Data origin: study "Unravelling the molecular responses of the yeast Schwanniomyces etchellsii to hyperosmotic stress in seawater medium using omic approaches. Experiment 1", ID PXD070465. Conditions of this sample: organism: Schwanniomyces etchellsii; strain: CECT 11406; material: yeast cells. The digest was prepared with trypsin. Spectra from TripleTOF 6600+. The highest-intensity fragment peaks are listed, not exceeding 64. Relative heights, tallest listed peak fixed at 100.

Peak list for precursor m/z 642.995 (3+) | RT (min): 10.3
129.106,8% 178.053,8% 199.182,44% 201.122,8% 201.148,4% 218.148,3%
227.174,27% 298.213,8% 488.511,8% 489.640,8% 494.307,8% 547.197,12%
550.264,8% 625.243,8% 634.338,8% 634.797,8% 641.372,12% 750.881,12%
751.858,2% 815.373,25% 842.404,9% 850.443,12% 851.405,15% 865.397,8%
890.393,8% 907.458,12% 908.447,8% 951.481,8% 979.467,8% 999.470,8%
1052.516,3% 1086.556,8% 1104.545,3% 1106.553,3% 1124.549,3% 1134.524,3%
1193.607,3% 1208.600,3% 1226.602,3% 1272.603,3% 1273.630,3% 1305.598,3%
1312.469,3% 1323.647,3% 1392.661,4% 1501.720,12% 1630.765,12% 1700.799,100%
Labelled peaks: a2 = 199.18 | y2-NH3 = 201.12 | y2 = 218.15 | b2 = 227.17 | b3 = 298.21 | y5 = 550.26 | y17^2 = 815.37 | y18-NH3^2 = 842.40 | y19^2 = 907.46 | y11 = 1086.56 | y18 = 1700.80
Proposed peptide: IIAETGAGQHGVATATAC(cam)AK (prob. 90%)
Calculated mass: 1925.9629 Da; Explained intensity: 50%; Cleavages seen: 6 of 19; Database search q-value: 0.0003; Neutral mass: 1925.963 Da; Order not fixed by the main ion series: E4-Q9, H10-A15, T16-C18, A19-K20